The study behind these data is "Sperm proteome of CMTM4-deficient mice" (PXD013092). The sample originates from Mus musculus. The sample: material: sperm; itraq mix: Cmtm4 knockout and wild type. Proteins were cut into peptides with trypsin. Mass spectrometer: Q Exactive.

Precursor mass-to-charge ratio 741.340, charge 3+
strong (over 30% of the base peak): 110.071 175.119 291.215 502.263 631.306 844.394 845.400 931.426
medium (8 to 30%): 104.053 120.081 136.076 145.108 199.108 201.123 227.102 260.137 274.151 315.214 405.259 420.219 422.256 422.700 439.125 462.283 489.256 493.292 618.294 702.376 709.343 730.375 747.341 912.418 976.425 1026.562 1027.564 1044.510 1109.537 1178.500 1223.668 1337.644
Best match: (itraq4)-ELDEVDMSDLSPEEQWR
Probability correct: 99%
Next best: none close
PTMs: an iTRAQ 4-plex tag on the N-terminus; Chemical formula: C91[13C]3H144N23[15N]O36S; Theoretical neutral mass: 2220.9967 Da; Share of listed intensity explained: 65%; Cleavages seen: 12 of 16; Taxon: Mus musculus; Observed mass: 2220.998 Da
Explained peaks: 104.053 Imm-M, 145.108 intact tag, 175.119 y(1)+, 199.108 internal PE-CO, 201.123 internal LS, 227.102 internal PE, 274.151 b(1)+, 422.700 y(6)++, 489.256 y(3)+, 502.263 b(3)+, 618.294 y(4)+, 631.306 b(4)+, 702.376 a(5)+, 730.375 b(5)+, 747.341 y(5)+, 844.394 y(6)+, 845.400 b(6)+, 931.426 y(7)+, 1044.510 y(8)+, 1178.500 b(9)+